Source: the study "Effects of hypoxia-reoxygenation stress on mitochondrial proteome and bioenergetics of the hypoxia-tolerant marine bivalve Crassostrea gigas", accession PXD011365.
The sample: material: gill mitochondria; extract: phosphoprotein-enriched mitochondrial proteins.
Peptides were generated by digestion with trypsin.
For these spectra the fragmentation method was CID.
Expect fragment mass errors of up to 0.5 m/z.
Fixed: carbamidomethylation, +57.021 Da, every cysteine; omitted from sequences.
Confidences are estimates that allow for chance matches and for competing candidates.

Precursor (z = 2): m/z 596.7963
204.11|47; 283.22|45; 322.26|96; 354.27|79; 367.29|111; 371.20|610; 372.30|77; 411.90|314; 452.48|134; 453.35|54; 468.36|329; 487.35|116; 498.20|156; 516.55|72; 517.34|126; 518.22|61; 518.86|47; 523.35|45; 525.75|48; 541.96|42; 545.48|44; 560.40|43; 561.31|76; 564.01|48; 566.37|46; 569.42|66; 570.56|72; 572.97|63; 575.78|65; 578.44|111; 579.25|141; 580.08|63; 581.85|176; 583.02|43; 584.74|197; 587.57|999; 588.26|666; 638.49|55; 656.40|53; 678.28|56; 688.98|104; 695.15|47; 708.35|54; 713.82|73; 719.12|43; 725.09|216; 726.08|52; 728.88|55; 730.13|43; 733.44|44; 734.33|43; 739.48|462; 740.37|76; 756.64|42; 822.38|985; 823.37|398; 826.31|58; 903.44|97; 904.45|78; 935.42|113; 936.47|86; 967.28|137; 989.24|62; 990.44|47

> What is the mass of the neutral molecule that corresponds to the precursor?
M = (m/z − 1.00728) × 2 = 1191.578 Da.

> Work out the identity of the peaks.
204.11	y2+
367.29	y3+
498.20	y4+
725.09	y6+
822.38	y7+
411.90	y7++
935.42	y8+
371.20	b3+
826.31	b7+
708.35	y6-NH3+
579.25	b5-NH3+
678.28	b6-NH3+
468.36	b4+ or y8++
587.57	precursor-H2O++
372.30	b3+ isotope
580.08	b5-NH3+ isotope
726.08	y6+ isotope
823.37	y7+ isotope
936.47	y8+ isotope

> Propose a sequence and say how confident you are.
CPLPQVMYGK
Posterior probability: 99%

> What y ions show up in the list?
y2, y3, y4, y6, y7 and y8.